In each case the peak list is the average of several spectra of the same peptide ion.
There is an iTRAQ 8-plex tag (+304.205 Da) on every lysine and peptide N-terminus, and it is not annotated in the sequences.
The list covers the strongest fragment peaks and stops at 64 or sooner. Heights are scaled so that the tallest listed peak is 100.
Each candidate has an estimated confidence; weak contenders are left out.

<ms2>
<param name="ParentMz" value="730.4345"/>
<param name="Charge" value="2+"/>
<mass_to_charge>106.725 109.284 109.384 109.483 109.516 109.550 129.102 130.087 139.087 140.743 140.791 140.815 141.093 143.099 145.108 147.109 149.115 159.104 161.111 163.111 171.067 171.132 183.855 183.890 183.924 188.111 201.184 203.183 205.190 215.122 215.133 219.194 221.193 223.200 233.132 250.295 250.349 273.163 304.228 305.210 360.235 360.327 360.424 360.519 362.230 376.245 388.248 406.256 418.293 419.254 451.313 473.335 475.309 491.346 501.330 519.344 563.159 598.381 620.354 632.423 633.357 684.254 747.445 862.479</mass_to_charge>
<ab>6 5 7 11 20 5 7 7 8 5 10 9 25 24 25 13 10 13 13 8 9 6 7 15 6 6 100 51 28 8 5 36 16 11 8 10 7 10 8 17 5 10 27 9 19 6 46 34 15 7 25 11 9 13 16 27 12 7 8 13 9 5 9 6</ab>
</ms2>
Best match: TIIDDFK
Probability correct: 99%
Competing matches: nothing close
Formula: C53[13C]14H110N14[15N]2O19
Theoretical neutral mass: 1458.8544 Da
Bond coverage: 6 of 6
Fragment annotation: 406.256 -> b1; 519.344 -> b2; 451.313 -> y1; 305.210 -> intact tag; 501.330 -> b2-H2O; 491.346 -> a2; 632.423 -> b3; 747.445 -> b4; 598.381 -> y2; 862.479 -> b5

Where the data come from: The specimen is from Arabidopsis thaliana. Acquired with HCD fragmentation.